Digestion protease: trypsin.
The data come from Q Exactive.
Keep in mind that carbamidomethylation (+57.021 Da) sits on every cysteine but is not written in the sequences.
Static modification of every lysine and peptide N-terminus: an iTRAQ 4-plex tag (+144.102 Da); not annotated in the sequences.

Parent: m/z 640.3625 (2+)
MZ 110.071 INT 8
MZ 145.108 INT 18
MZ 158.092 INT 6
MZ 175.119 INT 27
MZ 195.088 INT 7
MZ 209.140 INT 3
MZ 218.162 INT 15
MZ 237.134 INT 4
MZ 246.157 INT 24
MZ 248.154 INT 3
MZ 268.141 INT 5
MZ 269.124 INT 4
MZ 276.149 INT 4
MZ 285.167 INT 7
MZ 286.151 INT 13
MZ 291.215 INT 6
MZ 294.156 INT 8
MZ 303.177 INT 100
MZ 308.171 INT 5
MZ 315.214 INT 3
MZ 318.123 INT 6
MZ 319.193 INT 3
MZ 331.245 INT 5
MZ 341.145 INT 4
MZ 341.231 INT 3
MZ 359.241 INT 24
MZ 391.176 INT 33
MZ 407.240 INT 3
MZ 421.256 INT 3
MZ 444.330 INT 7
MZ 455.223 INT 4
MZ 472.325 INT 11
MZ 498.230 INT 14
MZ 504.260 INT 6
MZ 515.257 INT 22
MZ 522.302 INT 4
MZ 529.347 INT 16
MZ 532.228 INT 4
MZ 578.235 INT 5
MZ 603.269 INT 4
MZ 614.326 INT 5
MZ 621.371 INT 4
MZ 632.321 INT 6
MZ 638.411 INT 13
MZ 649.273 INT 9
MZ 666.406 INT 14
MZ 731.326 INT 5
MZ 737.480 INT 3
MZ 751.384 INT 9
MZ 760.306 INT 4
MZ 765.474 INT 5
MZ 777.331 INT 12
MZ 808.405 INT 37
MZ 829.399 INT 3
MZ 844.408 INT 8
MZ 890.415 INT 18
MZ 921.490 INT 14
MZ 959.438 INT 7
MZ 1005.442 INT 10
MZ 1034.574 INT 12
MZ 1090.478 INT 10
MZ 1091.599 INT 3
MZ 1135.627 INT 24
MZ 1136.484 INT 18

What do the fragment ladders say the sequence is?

Given a precursor m/z of 640.3625 and a charge of 2+, the neutral mass equals 1278.710 Da.

y ions read from the C-terminal end; the starting point is water plus a proton (19.018):
y1 175.119: +156.101 = R
y2 303.177: +128.058 = Q
y4 515.257: +212.080 = a gap consistent with D + P
y5 614.326: +99.069 = V
y6 751.384: +137.058 = H
y7 808.405: +57.021 = G
y8 921.490: +113.085 = L/I
y9 1034.574: +113.084 = L/I
Step from the last y ion to MH+: 245.14 = T with the terminal +144.10

b ladder from the N-terminus, baseline proton = 1.007:
b1 246.157: +245.150 = T with the terminal +144.10
b2 359.241: +113.084 = L/I
b3 472.325: +113.084 = L/I
b4 529.347: +57.022 = G
b5 666.406: +137.059 = H
b6 765.474: +99.068 = V

Partial sequence: TLLGHV<gap 212.080>QR. Leu and Ile weigh the same, so both are written L.

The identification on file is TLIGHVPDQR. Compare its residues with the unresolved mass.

212.080 = PD (calculated 212.080)
Calculated mass 1278.717 Da; observed 1278.710 Da.

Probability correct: 99%
What each peak is: 303.177 y2, 808.405 y7, 175.119 y1, 246.157 b1, 359.241 b2, 515.257 y4, 145.108 tag ion, 529.347 b4, 218.162 a1, 498.230 y4-NH3, 666.406 b5, 921.490 y8, 638.411 a5, 286.151 y2-NH3, 1034.574 y9, 472.325 b3, 751.384 y6, 110.071 imm(H), 294.156 internal-GHV, 444.330 a3, 195.088 internal-GH, 285.167 y2-H2O, 158.092 y1-NH3, 308.171 internal-IGH, 614.326 y5, 331.245 a2, 765.474 b6, 341.145 internal-PDQ, 237.134 internal-HV, 407.240 internal-IGHV, 737.480 a6, 421.256 internal-LIGH, 209.140 internal-HV-CO, 341.231 b2-H2O